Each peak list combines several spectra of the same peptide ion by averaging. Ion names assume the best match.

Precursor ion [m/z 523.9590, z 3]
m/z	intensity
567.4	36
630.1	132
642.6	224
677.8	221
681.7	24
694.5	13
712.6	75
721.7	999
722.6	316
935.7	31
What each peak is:
y13(2+)	721.7
y11(2+)	642.6
y12(2+)	677.8
b12(2+)	630.1
y13-H2O(2+)	712.6
b10-H3PO4	935.7
b8-H3PO4	694.5
Peptide matches: {"KSAPIS[Phospho]AGIKKPHR": "85%"}
PTMs: phosphorylation on S6 | Matched intensity: 82% | Backbone bonds with an ion: 4 of 13 | Residues whose order the peaks leave open: P4-P12, H13-R14

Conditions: Derived from Plasmodium falciparum. Fragmentation type: CID. Fragment tolerance: 0.5 m/z.